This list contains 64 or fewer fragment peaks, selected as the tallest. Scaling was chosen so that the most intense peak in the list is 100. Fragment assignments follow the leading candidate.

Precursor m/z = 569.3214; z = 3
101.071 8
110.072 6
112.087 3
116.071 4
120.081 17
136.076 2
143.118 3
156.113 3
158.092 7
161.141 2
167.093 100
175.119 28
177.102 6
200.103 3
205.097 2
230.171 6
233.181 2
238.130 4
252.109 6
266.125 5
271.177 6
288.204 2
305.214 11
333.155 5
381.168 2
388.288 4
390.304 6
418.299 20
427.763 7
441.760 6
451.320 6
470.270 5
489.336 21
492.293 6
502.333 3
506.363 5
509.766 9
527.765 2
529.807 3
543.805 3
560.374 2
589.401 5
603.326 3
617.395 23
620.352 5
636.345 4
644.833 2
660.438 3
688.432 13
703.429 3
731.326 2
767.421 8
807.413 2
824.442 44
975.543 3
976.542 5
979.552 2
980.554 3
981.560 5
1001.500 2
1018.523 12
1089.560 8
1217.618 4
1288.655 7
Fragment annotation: 175.12 y1, 288.20 y2, 492.29 y4, 620.35 y5, 767.42 y6, 824.44 y7, 1018.52 y8, 509.77 y8++, 1089.56 y9, 1217.62 y10, 1288.66 y11, 644.83 y11++, 418.30 b1, 489.34 b2, 617.40 b3, 688.43 b4, 441.76 b5++, 470.27 b6++, 543.81 b7++, 636.35 b9++, 158.09 y1-NH3, 271.18 y2-NH3, 603.33 y5-NH3, 807.41 y7-NH3, 1001.50 y8-NH3, 390.30 a1, 589.40 a3, 660.44 a4, 177.10 int GF-CO, 200.10 int AQ, 205.10 int GF, 238.13 int AH[+57.0215]-CO, 252.11 int H[+57.0215]G, 266.13 int AH[+57.0215], 333.16 int GFQ, 101.07 imm(Q), 110.07 imm(H), 112.09 imm(R-NH3), 120.08 imm(F), 305.21 tag ion
Best match: [+304.2071]-LAQAH[+57.0215]GFQGFLR
Certainty: fairly high
Other candidates: none
Molecular formula: C72[13C]7H121N21[15N]2O19 | Calculated monoisotopic mass: 1704.9385 Da | Precursor mass error: +2.3 ppm | Taxon: Homo sapiens | Observed mass: 1704.942 Da | Stretches of unproven order: none

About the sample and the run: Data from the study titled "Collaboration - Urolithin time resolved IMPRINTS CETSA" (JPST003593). The sample was obtained from Homo sapiens. Sample conditions: strain: HEK293; material: cells; fraction: 18. Protease for the digest: trypsin. Instrument and fragmentation method: Q Exactive, HCD.